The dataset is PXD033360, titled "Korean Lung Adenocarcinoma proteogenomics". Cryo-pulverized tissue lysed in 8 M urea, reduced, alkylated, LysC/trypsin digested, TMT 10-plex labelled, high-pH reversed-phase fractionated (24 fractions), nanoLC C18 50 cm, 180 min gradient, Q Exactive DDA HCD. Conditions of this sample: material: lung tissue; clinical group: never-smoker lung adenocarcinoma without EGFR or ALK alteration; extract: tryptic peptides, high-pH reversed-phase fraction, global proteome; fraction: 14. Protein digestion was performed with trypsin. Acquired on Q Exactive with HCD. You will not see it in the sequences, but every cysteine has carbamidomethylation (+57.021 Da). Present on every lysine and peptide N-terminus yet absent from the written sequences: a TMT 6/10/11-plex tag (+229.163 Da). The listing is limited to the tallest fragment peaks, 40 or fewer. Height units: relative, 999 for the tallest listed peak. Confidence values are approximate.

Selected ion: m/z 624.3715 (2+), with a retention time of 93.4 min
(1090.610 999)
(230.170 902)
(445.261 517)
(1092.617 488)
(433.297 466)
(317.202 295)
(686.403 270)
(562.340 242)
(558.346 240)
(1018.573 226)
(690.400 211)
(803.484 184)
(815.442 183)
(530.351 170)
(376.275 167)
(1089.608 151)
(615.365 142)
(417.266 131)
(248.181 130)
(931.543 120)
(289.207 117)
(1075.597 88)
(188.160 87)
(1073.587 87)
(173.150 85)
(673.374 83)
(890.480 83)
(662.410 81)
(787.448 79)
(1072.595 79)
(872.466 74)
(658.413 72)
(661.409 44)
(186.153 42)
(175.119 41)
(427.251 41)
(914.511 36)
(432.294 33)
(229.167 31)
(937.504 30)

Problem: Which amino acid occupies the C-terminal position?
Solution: K, lysine.

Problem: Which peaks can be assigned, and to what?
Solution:
y1 +K 376.275
y2 +G 433.297
y3 +E 562.340
y4 +Q 690.400
y5 +L 803.484
y6 +Q 931.543
b1 +S 317.202
b2 +Q 445.261
b3 +L 558.346
b4 +Q 686.403
b5 +E 815.442
b6 +G 872.466
y4-NH3 673.374
y6-NH3 914.511
b2-H2O 427.251
a1 289.207
a2 417.266
a3 530.351
a4 658.413
a5 787.448
parent-H2O++ 615.365
whole tag 230.170

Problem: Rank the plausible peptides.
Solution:
1) SQLQEGK: 99%

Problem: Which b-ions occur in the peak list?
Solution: b1, b2, b3, b4, b5 and b6.